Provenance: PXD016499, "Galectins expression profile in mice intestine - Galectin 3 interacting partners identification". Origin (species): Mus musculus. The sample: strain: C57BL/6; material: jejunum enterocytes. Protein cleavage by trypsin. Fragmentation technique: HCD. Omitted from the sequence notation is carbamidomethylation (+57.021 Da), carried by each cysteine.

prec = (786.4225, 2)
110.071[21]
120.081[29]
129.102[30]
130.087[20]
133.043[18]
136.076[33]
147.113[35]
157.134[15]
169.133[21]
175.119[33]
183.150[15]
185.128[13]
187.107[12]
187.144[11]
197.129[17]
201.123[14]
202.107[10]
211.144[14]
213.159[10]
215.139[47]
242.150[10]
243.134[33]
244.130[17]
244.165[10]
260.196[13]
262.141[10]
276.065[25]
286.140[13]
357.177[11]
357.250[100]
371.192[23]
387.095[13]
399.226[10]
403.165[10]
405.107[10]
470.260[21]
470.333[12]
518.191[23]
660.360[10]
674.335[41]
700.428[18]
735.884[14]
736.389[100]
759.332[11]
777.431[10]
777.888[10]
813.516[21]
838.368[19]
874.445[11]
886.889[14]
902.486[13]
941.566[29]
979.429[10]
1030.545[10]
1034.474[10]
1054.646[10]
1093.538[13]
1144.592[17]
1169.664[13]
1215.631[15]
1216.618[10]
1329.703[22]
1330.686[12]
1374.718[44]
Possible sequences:
* IECDIQLETIPLK	almost certain, 99%
Modifications: only the fixed ones
Monoisotopic mass: 1570.8276 Da
Share of listed intensity explained: 42%
Source protein: Vacuolar protein sorting 13D (Vps13d, B1ART2)
Protein's organism: Mus musculus
Neutral mass: 1570.830 Da
Fragment matches:
y1-H2O 129.102
y1-NH3 130.087
imm. C(cam) 133.043
y1 147.113
a2 215.139
b2 243.134
y2 260.196
int. DIQ 357.177
y3 357.250
int. QLE 371.192
int. ECD-H2O 387.095
b3 403.165
int. ECD 405.107
int. DIQL 470.260
y4 470.333
b4 518.191
y6 700.428
b6 759.332
y7 813.516
y8 941.566
y9 1054.646
y10 1169.664
y11 1329.703